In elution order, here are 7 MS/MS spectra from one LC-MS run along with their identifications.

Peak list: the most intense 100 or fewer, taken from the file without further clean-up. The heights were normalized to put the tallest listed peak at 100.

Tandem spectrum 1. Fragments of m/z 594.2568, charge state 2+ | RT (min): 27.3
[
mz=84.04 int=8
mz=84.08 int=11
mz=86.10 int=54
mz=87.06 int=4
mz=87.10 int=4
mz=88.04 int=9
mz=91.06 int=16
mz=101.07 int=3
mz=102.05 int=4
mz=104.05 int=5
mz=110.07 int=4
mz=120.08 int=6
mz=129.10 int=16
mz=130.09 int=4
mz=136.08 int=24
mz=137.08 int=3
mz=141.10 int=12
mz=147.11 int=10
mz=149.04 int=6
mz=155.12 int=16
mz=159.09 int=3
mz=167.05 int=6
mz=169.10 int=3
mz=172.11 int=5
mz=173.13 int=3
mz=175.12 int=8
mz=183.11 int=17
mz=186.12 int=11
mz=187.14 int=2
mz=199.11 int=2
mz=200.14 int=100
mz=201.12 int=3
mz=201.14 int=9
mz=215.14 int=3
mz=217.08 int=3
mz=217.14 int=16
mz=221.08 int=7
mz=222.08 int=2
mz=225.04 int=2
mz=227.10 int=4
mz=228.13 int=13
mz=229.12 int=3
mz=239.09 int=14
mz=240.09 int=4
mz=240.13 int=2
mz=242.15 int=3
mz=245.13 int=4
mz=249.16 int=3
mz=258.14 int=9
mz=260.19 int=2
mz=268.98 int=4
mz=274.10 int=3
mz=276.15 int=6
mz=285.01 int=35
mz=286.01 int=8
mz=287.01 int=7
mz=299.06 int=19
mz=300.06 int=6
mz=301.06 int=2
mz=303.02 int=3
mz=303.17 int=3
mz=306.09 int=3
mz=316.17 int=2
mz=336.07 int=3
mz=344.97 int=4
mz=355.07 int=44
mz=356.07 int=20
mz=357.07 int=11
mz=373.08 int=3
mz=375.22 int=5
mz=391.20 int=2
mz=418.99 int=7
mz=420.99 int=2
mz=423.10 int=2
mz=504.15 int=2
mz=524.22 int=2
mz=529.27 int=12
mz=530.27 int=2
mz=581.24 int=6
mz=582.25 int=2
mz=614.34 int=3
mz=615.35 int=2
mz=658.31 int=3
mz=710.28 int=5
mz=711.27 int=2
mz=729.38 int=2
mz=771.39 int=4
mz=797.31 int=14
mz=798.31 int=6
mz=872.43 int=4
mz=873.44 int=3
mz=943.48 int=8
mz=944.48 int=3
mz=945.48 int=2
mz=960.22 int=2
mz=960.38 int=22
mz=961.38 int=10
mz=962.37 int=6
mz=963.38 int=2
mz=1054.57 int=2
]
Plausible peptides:
  NIYSEGC[+45.9877]VEK	high, 90%
Peak identities:
84.04: imm. E-H2O
84.08: imm. K-NH3
86.10: imm. L/I
87.06: a1
87.10: imm. L/I iso1
102.05: imm. E
129.10: y1-H2O
130.09: y1-NH3
136.08: imm. Y
137.08: imm. Y iso1
147.11: y1
200.14: a2
201.14: a2 iso1
228.13: b2
258.14: y2-H2O
274.10: int(SEG)
276.15: y2
306.09: int(GC[+45.9877]V)
336.07: int(EGC[+45.9877])
375.22: y3
391.20: b3
423.10: int(SEGC[+45.9877])
524.22: y4
581.24: y5
710.28: y6
797.31: y7
798.31: y7 iso1
960.38: y8
961.38: y8 iso1

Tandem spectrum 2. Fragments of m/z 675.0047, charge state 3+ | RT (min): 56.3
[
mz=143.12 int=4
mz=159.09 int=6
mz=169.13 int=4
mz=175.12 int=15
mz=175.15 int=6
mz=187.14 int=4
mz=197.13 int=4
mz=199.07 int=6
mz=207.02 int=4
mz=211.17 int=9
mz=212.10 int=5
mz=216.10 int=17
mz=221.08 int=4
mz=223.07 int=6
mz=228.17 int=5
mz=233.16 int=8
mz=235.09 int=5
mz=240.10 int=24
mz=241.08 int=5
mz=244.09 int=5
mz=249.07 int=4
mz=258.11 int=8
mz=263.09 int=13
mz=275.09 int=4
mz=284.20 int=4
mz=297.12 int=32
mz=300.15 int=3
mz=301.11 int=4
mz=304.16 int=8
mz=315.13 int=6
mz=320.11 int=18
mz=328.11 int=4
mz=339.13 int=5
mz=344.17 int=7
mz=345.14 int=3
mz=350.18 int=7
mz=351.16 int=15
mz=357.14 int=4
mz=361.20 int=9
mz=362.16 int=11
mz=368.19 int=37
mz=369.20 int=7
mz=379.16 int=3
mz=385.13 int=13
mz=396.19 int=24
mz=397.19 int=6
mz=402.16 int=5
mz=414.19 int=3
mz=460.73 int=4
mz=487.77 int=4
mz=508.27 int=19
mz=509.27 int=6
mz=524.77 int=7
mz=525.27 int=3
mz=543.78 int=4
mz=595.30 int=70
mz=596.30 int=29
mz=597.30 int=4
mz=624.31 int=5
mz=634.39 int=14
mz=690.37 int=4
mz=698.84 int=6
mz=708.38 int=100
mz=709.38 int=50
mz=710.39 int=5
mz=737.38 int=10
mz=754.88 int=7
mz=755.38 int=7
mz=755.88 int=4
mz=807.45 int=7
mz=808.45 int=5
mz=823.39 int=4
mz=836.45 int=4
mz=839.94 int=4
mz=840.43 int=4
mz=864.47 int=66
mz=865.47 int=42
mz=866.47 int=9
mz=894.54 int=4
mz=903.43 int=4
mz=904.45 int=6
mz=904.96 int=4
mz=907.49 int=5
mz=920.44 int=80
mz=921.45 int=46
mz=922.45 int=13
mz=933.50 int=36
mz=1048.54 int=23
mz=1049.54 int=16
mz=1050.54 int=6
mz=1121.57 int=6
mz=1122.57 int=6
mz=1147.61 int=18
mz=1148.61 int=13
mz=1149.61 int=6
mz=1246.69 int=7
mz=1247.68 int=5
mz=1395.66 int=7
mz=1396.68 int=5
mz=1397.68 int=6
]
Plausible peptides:
  TNEGILC[+45.9877]VVKPLNYEER	high, 90%
Peak identities:
175.12: y1
199.07: b2-NH3
216.10: b2
284.20: int(GIL)
300.15: int(EGI)
301.11: int(NEG)
304.16: y2
328.11: b3-NH3
345.14: b3
362.16: int(LC[+45.9877]V)
385.13: b4-NH3
402.16: b4
460.73: y7^2
524.77: y8^2
754.88: y12^2
823.39: y6
839.94: y14^2
840.43: y14^2 iso1
903.43: y7-NH3
904.45: y15^2
904.96: y15^2 iso1
920.44: y7
921.45: y7 iso1
922.45: y7 iso2
1048.54: y8
1049.54: y8 iso1
1050.54: y8 iso2
1147.61: y9
1148.61: y9 iso1
1149.61: y9 iso2
1246.69: y10
1247.68: y10 iso1
1395.66: y11

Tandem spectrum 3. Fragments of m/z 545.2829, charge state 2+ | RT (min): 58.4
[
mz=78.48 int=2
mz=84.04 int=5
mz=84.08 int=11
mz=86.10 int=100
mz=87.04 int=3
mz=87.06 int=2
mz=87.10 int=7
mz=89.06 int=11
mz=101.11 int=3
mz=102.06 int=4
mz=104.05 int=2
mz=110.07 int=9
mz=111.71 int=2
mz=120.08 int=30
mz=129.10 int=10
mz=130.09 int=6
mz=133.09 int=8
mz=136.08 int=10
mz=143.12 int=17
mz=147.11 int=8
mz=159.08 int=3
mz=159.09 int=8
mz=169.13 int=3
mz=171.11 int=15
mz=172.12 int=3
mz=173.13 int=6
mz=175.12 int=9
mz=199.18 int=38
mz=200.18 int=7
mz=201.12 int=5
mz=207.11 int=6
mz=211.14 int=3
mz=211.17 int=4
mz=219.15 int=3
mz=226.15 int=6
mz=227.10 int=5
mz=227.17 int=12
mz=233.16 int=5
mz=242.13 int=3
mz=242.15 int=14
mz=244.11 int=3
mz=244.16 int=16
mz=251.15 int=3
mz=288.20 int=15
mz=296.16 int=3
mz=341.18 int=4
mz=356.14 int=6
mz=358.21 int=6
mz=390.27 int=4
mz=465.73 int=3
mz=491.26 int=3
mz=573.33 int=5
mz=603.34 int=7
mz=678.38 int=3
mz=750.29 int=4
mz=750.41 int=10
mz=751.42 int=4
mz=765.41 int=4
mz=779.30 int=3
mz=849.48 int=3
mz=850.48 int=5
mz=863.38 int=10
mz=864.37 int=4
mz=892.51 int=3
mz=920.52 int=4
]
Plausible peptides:
  IILC[+45.9877]GWNPK	high, 90%
Peak identities:
84.08: imm. K-NH3
86.10: imm. L/I
87.06: imm. N
87.10: imm. L/I iso1
101.11: imm. K
129.10: y1-H2O
130.09: y1-NH3
147.11: y1
159.09: imm. W
199.18: a2
200.18: a2 iso1
226.15: y2-H2O
227.17: b2
244.11: int(GW)
244.16: y2
341.18: y3-NH3
358.21: y3
750.29: y6
863.38: y7

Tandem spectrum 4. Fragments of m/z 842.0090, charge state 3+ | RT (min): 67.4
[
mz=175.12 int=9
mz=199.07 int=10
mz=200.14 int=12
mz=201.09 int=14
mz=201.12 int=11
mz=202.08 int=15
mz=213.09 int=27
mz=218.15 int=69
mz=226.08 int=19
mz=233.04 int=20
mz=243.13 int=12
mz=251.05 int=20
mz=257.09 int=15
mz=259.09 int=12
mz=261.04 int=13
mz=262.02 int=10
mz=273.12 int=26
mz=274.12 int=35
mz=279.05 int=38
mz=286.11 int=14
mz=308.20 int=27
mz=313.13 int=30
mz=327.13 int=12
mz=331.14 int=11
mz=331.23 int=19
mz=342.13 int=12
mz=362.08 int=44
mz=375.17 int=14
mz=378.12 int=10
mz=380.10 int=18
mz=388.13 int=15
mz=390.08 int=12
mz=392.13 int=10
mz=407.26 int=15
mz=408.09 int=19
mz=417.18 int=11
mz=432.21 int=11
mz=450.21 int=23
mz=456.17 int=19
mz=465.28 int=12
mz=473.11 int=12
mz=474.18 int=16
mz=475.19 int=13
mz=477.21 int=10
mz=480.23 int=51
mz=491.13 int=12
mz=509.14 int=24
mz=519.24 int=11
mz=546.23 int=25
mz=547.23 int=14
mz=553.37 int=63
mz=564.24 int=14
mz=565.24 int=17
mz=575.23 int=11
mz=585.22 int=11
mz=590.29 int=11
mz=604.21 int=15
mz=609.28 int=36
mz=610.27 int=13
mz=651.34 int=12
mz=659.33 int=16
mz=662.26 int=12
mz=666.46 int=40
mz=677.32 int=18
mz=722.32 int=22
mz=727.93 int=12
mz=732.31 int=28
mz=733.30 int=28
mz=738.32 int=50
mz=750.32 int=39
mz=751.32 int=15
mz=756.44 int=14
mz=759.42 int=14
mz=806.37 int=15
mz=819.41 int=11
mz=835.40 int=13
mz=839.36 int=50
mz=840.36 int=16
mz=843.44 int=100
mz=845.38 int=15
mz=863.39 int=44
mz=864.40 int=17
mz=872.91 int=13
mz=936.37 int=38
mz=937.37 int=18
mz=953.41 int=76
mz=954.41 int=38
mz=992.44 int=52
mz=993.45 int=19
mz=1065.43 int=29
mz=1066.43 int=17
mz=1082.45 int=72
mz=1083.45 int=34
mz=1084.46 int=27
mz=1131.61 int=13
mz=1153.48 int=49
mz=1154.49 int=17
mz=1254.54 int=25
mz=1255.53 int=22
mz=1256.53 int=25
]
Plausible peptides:
  WSGFSGGAIEC[+45.9877]ETAENTEEC[+45.9877]IAK	high, 90%
Peak identities:
200.14: y2-H2O
201.09: int(AE)
201.12: y2-NH3
202.08: int(SGG)
218.15: y2
243.13: int(IE)
251.05: int(EC[+45.9877]-CO)
259.09: int(EE)
261.04: int(EC[+45.9877]-H2O)
273.12: int(SGGA)
274.12: b2
279.05: int(EC[+45.9877])
313.13: b3-H2O
331.14: b3
331.23: y3
362.08: int(C[+45.9877]ET-H2O)
380.10: int(C[+45.9877]ET)
390.08: int(EC[+45.9877]E-H2O)
392.13: int(IEC[+45.9877])
408.09: int(EC[+45.9877]E)
474.18: int(ENTE)
477.21: y8^2
480.23: y4
509.14: int(EC[+45.9877]ET)
565.24: b5
609.28: y5
722.32: a8
732.31: b8-H2O
738.32: y6
750.32: b8
751.32: b8 iso1
839.36: y7
863.39: b9
864.40: b9 iso1
936.37: y8-NH3
937.37: y8-NH3 iso1
953.41: y8
954.41: y8 iso1
992.44: b10
993.45: b10 iso1
1065.43: y9-NH3
1066.43: y9-NH3 iso1
1082.45: y9
1083.45: y9 iso1
1084.46: y9 iso2
1153.48: y10
1254.54: y11

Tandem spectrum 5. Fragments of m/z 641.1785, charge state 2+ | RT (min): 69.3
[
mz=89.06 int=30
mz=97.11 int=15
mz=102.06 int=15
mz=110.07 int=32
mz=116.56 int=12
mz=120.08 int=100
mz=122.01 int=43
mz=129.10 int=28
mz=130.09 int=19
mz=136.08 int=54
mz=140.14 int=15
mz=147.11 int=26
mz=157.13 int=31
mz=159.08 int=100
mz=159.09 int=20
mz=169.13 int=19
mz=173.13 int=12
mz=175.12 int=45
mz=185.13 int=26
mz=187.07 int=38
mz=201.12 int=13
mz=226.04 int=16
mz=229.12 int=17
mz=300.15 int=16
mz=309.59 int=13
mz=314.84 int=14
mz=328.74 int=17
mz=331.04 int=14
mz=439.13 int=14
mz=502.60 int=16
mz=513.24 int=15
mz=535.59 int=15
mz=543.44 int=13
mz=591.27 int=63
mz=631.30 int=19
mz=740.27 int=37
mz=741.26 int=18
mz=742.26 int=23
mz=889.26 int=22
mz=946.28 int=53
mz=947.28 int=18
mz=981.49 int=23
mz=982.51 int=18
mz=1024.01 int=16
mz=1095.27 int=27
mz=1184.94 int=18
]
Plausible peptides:
  DAC[+45.9877]GC[+45.9877]C[+45.9877]PVC[+45.9877]AR	high, 90%
Peak identities:
159.08: a2
175.12: y1
187.07: b2
591.27: y5
740.27: y6
889.26: y7
946.28: y8
947.28: y8 iso1
1095.27: y9

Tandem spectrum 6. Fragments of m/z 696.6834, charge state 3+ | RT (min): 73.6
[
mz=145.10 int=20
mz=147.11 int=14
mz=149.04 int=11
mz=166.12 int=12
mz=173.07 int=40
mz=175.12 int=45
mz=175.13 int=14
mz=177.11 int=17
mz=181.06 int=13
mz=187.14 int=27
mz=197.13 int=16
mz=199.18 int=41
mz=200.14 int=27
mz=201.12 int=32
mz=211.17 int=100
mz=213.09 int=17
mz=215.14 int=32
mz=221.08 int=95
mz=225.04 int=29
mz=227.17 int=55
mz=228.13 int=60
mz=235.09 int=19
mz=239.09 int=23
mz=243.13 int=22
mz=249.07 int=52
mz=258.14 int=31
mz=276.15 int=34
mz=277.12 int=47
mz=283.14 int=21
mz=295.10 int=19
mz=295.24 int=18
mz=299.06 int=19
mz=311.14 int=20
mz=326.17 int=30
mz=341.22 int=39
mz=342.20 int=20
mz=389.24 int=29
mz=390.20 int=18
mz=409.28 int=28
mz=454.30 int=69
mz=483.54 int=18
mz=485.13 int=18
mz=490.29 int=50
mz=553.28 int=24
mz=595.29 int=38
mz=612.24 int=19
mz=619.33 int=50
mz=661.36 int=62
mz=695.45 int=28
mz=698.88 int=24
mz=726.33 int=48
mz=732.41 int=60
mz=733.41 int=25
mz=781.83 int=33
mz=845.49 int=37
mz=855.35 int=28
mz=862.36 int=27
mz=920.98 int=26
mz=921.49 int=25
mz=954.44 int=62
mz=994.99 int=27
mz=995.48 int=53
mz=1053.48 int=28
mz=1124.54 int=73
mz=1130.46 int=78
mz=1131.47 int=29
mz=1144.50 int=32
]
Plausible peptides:
  VC[+45.9877]INSEHSVDILLETLEK	high, 90%
Peak identities:
147.11: y1
221.08: a2
249.07: b2
258.14: y2-H2O
276.15: y2
342.20: int(DIL)
389.24: y3
490.29: y4
619.33: y5
698.88: y12^2
732.41: y6
733.41: y6 iso1
845.49: y7
994.99: y17^2
1130.46: b10
1131.47: b10 iso1

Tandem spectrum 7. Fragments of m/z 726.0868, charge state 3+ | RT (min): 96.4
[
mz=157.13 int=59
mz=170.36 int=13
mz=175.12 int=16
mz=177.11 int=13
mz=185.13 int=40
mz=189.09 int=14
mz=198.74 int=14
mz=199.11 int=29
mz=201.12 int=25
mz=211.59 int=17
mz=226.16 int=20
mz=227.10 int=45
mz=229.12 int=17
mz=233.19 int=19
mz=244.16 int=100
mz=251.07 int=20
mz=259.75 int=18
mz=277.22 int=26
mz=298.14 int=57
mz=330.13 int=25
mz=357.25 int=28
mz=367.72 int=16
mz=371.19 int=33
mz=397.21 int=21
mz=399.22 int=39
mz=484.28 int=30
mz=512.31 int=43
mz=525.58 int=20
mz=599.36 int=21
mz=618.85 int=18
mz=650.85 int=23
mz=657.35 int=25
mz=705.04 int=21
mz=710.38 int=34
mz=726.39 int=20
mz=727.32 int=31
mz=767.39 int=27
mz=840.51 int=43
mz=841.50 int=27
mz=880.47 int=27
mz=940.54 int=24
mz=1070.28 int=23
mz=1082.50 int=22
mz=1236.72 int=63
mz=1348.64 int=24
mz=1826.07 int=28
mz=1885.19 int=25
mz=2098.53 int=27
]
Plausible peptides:
  ALVDILSEVPEAVLQEILPK	high, 90%
Peak identities:
157.13: a2
185.13: b2
226.16: y2-H2O
244.16: y2
298.14: int(PEA)
357.25: y3
371.19: int(LQE)
397.21: int(VPEA)
399.22: b4
484.28: int(LQEI)
512.31: b5
618.85: y11^2
840.51: y7
940.54: b9
1236.72: y11

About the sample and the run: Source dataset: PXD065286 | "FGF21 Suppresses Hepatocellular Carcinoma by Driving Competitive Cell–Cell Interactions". Organism(s): Canis lupus familiaris. Sample details: strain: MDCK; material: cells; genotype: FLAG-tagged ASK1 stable expression with tetracycline-inducible Scrib shRNA; extract: biotin switch, anti-FLAG immunoprecipitation of ASK1, trypsin digest. Proteins were subjected to digestion with trypsin. The instrument in this experiment was Q Exactive.